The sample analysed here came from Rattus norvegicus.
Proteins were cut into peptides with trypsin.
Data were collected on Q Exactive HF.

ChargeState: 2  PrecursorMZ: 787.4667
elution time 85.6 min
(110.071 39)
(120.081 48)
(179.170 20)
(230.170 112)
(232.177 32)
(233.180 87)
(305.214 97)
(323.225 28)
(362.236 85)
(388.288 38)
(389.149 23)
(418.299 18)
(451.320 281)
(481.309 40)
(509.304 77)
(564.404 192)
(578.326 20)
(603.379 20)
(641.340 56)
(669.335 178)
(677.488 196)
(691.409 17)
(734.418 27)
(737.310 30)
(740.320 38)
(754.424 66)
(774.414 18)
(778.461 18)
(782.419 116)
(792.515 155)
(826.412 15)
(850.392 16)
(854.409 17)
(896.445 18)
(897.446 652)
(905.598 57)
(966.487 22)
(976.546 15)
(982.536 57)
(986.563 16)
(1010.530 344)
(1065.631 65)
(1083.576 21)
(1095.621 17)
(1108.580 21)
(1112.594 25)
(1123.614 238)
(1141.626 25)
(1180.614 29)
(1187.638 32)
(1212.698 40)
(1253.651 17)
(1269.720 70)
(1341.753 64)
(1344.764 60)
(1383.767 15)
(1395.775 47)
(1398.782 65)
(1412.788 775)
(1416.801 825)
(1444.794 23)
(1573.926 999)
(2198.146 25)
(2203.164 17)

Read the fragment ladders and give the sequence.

The neutral mass of the precursor (m/z 787.4667, 2+) is 1572.919 Da.

y series, read from the C-terminus, starting from water plus a proton (19.018):
y1 451.320: +432.302 = K(+304.21)
y2 564.404: +113.084 = L/I
y3 677.488: +113.084 = L/I
y4 792.515: +115.027 = D
y5 905.598: +113.083 = L/I
y6 1065.631: +160.033 = C(+57.02)
y7 1212.698: +147.067 = F
Final y -> MH+: 361.23 = G with the terminal +304.21

The b-ion series, read from the N-terminus, with a start of 1.007 (one proton):
b1 362.236: +361.229 = G with the terminal +304.21
b2 509.304: +147.068 = F
b3 669.335: +160.031 = C(+57.02)
b4 782.419: +113.084 = L/I
b5 897.446: +115.027 = D
b6 1010.530: +113.084 = L/I
b7 1123.614: +113.084 = L/I
Subtracting water and the last b ion from MH+: 432.30 = K(+304.21)

The matching peptide is [+304.2071]-GFC[+57.0215]IDILK[+304.2071]; 1572.919 Da is its calculated mass. The mass differences alone cannot distinguish L from I.

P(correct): 0.99
Interpreted peaks: 451.320 -> y1 +K[+304.2071], 564.404 -> y2 +L, 677.488 -> y3 +I, 792.515 -> y4 +D, 905.598 -> y5 +I, 1065.631 -> y6 +C[+57.0215], 1212.698 -> y7 +F, 362.236 -> b1 +[+304.2071]-G, 509.304 -> b2 +F, 669.335 -> b3 +C[+57.0215], 782.419 -> b4 +I, 897.446 -> b5 +D, 1010.530 -> b6 +I, 1123.614 -> b7 +L, 481.309 -> a2, 641.340 -> a3, 754.424 -> a4, 982.536 -> a6, 1095.621 -> a7, 778.461 -> prec-18^2, 1573.926 -> prec, 389.149 -> internal C[+57.0215]ID, 120.081 -> F immonium, 305.214 -> cleaved tag